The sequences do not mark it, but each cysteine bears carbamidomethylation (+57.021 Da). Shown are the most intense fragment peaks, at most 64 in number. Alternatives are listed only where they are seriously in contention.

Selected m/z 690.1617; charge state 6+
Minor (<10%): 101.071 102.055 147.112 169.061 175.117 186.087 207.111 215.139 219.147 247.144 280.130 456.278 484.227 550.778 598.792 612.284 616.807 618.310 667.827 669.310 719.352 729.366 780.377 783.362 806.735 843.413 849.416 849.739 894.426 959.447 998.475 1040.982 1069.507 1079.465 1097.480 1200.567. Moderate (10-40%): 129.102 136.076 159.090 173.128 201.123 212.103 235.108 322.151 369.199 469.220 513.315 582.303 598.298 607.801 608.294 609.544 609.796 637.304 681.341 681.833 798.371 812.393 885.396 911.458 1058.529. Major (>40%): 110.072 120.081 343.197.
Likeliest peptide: GQDPTHSVTSSFQSLEPTGVYHQTTLHMALSWQDHGR
Assignment confidence: fairly high, 90%
PTMs: none; Elemental formula: C179H267N53O59S; Calculated mass: 4134.9242 Da; Mass error: +0.6 ppm; Share of listed intensity explained: 36%; Source protein: Sialoadhesin (Siglec1, Q62230); Protein positions: 178-214; Species: Mus musculus; Observed mass: 4134.927 Da
Ion assignments: immonium F at 120.081, immonium H at 110.072, y21(3+) at 812.393, y6 at 798.371, y3 at 369.199, y7 at 885.396, immonium Y at 136.076, immonium W at 159.090, b2 at 186.087, y8 at 998.475, y9 at 1069.507, y11(2+) at 669.310, immonium Q at 101.071, b2-NH3 at 169.061, immonium E at 102.055, y5 at 612.284, y4 at 484.227, y10 at 1200.567, b11-H2O at 1079.465, y16(2+) at 959.447, y1 at 175.117, b11 at 1097.480, y17(2+) at 1040.982

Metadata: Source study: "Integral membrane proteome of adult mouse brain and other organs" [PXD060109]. The sample comes from Mus musculus. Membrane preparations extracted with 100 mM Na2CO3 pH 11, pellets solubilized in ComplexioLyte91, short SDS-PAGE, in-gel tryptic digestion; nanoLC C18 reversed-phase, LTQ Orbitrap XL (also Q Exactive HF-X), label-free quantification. The sample: genotype: wild type; material: spleen; extract: integral membrane fraction (carbonate-extracted); time: adult. Enzyme: trypsin.